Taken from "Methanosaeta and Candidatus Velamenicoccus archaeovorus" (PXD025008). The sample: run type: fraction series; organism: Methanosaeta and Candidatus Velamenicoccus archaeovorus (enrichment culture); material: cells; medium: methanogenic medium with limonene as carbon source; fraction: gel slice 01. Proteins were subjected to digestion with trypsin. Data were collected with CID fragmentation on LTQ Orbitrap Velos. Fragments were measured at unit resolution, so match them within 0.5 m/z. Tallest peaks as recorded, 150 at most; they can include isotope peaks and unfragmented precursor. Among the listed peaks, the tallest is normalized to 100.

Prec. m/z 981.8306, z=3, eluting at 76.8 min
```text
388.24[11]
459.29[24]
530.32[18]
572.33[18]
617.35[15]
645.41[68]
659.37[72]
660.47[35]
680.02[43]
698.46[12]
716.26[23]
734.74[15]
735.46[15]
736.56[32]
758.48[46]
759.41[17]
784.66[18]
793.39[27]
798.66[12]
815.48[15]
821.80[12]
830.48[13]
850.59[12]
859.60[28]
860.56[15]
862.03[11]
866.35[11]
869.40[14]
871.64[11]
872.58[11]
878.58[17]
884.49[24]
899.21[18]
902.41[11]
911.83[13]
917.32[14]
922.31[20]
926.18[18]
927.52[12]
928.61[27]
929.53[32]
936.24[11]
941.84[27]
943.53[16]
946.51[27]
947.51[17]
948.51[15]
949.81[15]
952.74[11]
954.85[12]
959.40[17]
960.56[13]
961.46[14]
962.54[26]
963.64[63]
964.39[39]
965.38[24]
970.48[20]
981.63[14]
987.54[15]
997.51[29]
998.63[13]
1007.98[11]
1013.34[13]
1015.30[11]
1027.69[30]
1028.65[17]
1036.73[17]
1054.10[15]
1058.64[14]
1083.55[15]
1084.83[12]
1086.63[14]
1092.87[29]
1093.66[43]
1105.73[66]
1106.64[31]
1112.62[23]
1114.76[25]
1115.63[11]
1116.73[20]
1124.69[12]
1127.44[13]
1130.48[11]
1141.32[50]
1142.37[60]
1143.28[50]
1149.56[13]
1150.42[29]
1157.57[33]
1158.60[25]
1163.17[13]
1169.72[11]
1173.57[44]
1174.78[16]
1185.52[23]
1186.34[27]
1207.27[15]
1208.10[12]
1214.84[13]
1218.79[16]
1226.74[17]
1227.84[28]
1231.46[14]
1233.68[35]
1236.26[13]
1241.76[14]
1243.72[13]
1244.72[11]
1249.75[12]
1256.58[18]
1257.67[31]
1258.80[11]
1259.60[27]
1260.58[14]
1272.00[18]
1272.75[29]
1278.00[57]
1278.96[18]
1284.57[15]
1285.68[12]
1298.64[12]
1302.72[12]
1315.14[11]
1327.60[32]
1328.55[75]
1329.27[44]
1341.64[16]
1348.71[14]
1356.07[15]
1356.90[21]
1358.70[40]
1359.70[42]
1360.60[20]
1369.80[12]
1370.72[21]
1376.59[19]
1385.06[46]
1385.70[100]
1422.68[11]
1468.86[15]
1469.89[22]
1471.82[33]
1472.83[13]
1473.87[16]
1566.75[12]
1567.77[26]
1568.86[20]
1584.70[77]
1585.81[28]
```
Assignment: ETLEENPAIDFVLIGEGEQTLDELLR, probability 0.99
Mods: none; Monoisotopic mass: 2942.4761 Da; Precursor mass error: -2.1 ppm; Intensity explained: 28%
Peak identities: {"530.32": "y4", "645.41": "y5 +D", "758.48": "y6 +L", "859.60": "y7 +T", "987.54": "y8 +Q", "1173.57": "y10 +GE", "1302.72": "y11 +E", "1359.70": "y12 +G", "1114.76": "y20^2", "1236.26": "y22^2 +EN", "716.26": "b6", "884.49": "b8 +PA", "997.51": "b9 +I", "1112.62": "b10 +D", "1259.60": "b11 +F", "1358.70": "b12 +V", "1471.82": "b13 +L", "736.56": "b13^2", "1584.70": "b14 +I", "1093.66": "b20^2", "1328.55": "b24^2", "1385.06": "b25^2 +L", "1141.32": "b21-H2O^2", "793.39": "y14^2 or b14^2", "1341.64": "b12-NH3 or y12-H2O", "759.41": "y6 isotope", "860.56": "y7 isotope", "998.63": "b9 isotope", "1260.58": "b11 isotope", "1360.60": "y12 isotope"}